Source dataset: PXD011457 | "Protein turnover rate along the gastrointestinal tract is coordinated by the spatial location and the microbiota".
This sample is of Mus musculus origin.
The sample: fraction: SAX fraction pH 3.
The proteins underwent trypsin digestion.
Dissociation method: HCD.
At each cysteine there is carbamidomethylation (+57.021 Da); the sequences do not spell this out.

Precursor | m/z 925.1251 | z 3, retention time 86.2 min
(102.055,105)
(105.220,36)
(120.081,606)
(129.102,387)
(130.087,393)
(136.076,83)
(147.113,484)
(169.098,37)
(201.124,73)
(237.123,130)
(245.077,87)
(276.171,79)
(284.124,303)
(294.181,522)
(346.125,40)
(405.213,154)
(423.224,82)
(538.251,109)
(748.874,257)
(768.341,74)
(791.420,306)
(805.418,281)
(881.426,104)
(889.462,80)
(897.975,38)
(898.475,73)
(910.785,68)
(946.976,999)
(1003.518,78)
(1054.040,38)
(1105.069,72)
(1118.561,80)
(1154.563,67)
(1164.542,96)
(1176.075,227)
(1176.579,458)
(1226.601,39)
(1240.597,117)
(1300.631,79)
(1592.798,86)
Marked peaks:
* 102.055 = immonium E
* 120.081 = immonium F
* 129.102 = y1-H2O
* 130.087 = y1-NH3
* 136.076 = immonium Y
* 147.113 = y1
* 169.098 = internal PA
* 237.123 = a2
* 245.077 = internal ED
* 276.171 = y2-H2O
* 284.124 = internal PAD
* 294.181 = y2
* 346.125 = internal TED
* 405.213 = y3-H2O
* 423.224 = y3
* 538.251 = y4
* 748.874 = b12(2+)
* 768.341 = y6
* 805.418 = b13(2+)
* 881.426 = y7
* 889.462 = b15(2+)
* 946.976 = b16(2+)
* 1003.518 = b17(2+)
* 1054.040 = b18(2+)
* 1118.561 = b19(2+)
* 1164.542 = y10
* 1176.075 = b20(2+)
* 1176.579 = b20(2+) 13C
* 1226.601 = b9
* 1240.597 = b21(2+)
* 1592.798 = b13-NH3
Peptide call: TYTQRCRLFVGNLPADITEDEFK [confident]
Formula: C122H189N33O39S
Theoretical neutral mass: 2772.3541 Da
Bonds covered: 11 of 22
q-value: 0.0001
Stretches of unproven order: T1-F9, V10-N12, P14-A15